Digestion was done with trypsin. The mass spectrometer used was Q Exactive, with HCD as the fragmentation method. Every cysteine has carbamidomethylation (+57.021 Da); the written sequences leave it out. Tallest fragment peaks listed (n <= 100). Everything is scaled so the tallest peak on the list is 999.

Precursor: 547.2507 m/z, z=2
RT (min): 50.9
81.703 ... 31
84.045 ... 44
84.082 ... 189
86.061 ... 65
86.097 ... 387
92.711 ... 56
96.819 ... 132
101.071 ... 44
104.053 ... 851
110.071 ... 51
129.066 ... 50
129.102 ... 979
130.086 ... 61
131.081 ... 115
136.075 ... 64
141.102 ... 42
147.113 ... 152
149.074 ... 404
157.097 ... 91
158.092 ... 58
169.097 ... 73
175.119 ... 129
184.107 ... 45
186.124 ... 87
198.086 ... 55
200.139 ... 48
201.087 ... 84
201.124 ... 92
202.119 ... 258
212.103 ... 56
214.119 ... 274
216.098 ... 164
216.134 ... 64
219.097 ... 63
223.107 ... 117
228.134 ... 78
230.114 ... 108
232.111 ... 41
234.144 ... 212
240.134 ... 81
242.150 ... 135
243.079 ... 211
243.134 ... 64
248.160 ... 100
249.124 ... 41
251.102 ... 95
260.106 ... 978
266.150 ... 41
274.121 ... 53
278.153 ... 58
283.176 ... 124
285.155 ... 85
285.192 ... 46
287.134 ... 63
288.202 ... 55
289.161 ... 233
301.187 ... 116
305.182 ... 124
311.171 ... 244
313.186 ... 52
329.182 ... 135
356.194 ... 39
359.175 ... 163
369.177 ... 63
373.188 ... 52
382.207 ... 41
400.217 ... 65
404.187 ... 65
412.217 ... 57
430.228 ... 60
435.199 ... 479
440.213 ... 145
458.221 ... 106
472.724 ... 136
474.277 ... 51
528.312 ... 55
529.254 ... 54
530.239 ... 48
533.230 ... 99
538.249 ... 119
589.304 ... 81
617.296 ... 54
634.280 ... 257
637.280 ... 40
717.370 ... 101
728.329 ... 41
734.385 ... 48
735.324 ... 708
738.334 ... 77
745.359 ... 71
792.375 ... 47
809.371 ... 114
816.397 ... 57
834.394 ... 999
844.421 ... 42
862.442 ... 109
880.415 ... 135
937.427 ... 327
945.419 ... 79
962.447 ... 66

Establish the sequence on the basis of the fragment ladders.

A neutral mass of 1092.487 Da follows from the precursor at m/z 547.2507 with charge 2+.

y ladder, read from the C-terminal end, beginning with water plus a proton (19.018):
y1 175.119: +156.101 = R
y? 289.161: +114.042 = perhaps N, or G + G
y? 404.187: +115.026 = D
y? 533.230: +129.043 = E
y? 634.280: +101.050 = T
y? 735.324: +101.044 = T
y? 834.394: +99.070 = V
y? 962.447: +128.053 = Q
Subtract the last y ion from the whole peptide (MH+): 131.05 = M

The b ions, taken from the N-terminus, build up from a proton (1.007):
b2 260.106: +259.099 = tentatively C(+57.02) + V, or M + Q, order unknown
b3 359.175: +99.069 = V

From these steps alone: MQVTTED[gap 114.042]R.

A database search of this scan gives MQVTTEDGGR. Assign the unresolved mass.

GG weighs 114.043, for the gap of 114.042.
The peptide's calculated mass is 1092.487 Da.

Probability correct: 99%
Fragment ions: 175.119 y1, 289.161 y3, 404.187 y4, 533.230 y5, 634.280 y6, 735.324 y7, 834.394 y8, 962.447 y9, 260.106 b2, 359.175 b3, 158.092 y1-17, 945.419 y9-17, 472.724 y9-18^2, 243.079 b2-17, 232.111 a2, 538.249 precursor-18^2, 311.171 internal QVT-18, 329.182 internal QVT, 430.228 internal QVTT, 84.045 immonium E-18, 101.071 immonium Q, 104.053 immonium M